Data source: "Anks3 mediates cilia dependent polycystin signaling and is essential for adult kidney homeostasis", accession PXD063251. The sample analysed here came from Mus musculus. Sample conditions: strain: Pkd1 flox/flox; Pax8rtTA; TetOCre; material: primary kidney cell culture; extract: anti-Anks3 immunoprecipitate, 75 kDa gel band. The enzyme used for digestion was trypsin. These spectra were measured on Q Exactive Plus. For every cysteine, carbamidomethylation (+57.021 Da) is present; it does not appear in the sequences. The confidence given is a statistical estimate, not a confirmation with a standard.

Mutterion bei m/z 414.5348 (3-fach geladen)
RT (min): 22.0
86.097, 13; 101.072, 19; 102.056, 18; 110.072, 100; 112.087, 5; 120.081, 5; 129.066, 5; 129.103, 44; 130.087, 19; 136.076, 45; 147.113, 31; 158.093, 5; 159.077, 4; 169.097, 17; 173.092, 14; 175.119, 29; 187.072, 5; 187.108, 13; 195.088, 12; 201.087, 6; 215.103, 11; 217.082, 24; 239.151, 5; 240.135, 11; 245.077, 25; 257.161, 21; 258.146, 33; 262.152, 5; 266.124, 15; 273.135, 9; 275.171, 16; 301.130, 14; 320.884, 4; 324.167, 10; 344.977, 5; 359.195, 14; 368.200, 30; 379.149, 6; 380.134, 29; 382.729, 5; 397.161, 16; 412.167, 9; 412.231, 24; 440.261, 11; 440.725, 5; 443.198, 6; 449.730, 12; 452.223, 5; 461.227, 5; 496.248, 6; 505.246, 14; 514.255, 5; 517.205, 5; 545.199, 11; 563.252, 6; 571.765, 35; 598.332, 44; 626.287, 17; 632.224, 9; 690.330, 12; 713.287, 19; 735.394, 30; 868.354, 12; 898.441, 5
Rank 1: VDEYHSVHQK
Confidence in the match: 0.99
Competing matches: n/a
Modifications: none
Molecular formula: C54H80N16O18
Calculated mass: 1240.5836 Da
Mass error: -0.9 ppm
Share of listed intensity explained: 71%
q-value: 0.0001
Precursor neutral mass: 1240.583 Da
Residues the ladder does not order: S6-V7
Peak labels:
- 101.072: imm(Q)
- 102.056: imm(E)
- 110.072: imm(H)
- 129.103: y1-H2O
- 130.087: y1-NH3
- 136.076: imm(Y)
- 147.113: y1
- 187.108: a2
- 215.103: b2
- 217.082: int DE-CO
- 245.077: int DE
- 257.161: y2-H2O
- 258.146: y2-NH3
- 266.124: int HQ
- 273.135: int YH-CO
- 275.171: y2
- 301.130: int YH
- 324.167: int HSV
- 359.195: y6-H2O^2
- 368.200: y6^2
- 412.231: y3
- 440.725: y7-H2O^2
- 449.730: y7^2
- 452.223: int SVHQ
- 461.227: int HSVH
- 505.246: y8-H2O^2
- 514.255: y8^2
- 517.205: int EYHS
- 545.199: int DEYH
- 563.252: y9-NH3^2
- 571.765: y9^2
- 598.332: y5
- 713.287: b6-H2O
- 735.394: y6